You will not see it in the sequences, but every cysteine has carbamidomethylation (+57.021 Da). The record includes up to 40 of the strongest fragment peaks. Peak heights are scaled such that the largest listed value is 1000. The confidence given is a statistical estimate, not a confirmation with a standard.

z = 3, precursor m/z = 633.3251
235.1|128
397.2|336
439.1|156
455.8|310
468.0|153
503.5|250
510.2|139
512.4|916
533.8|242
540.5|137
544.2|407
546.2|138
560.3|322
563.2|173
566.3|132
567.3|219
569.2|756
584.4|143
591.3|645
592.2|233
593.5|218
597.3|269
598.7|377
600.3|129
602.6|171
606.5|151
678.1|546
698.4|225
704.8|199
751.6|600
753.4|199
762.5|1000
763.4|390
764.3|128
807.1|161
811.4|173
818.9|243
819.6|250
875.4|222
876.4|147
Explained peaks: 762.5: y6 | 512.4: b10++ | 569.2: b11++ | 751.6: b14++ | 678.1: b13++ | 544.2: y4 | 763.4: y6 M+1 | 397.2: y3 | 597.3: y5-H2O | 503.5: b10-H2O++ | 875.4: y7 | 566.3: b5 or y10++
Match: HAFPLSNGQALFAFSYK
Assignment confidence: probable
Molecular formula: C91H128N22O23 | Calculated mass: 1896.9523 Da | Matched intensity: 50% | Backbone bonds with an ion: 4 of 16 | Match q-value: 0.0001 | Protein: Phosphatidylinositol-3-phosphate phosphatase MTMR1 (MTMR1, Q13613) | Position in protein: 203-219 | Neutral mass: 1896.953 Da

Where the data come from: Sample species: Homo sapiens. Proteolysis was carried out with trypsin. MS instrument: LTQ Orbitrap Elite | fragmentation: CID. Fragment tolerance: 0.5 m/z.